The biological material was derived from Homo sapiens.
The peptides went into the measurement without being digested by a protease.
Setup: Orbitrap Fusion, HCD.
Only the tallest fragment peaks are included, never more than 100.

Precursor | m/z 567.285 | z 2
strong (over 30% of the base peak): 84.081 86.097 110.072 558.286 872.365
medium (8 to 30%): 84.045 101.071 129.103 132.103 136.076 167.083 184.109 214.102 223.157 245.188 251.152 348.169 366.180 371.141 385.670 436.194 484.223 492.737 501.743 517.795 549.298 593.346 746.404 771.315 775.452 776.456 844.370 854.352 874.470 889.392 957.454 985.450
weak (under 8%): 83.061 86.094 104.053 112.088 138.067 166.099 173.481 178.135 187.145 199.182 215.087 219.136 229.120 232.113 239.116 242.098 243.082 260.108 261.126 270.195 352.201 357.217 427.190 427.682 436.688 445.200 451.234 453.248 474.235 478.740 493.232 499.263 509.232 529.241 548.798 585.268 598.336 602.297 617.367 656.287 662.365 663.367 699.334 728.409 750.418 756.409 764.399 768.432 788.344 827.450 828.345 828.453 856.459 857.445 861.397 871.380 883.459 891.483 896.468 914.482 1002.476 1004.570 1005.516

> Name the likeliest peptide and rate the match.
1. QMQERDTLL (high)

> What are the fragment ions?
imm E-H2O 84.045; imm L/I 86.097; a1 101.071; imm M 104.053; imm R-NH3 112.088; y1 132.103; a2 232.113; b2-H2O 242.098; b2-NH3 243.082; y2 245.188; b2 260.108; b3-NH3 371.141; b6-H2O^2 385.670; b7-H2O^2 436.194; b7-NH3^2 436.688; b7^2 445.200; b8-H2O^2 492.737; b8-NH3^2 493.232; b8^2 501.743; int. QERD 529.241; precursor-H2O^2 558.286; y5 617.367; b5-NH3 656.287; y6 746.404; b6-NH3 771.315; b6 788.344; y7-H2O 856.459; y7-NH3 857.445; a7 861.397; b7-H2O 871.380; b7-NH3 872.365; y7 874.470; b7 889.392; b8-NH3 985.450; b8 1002.476; y8 1005.516
Further peaks fit a co-eluting peptide: HLDPSLTHTI (2+, m/z 567.30): b2 251.152; b3 366.180; b7 764.399; y7 768.432; y8 883.459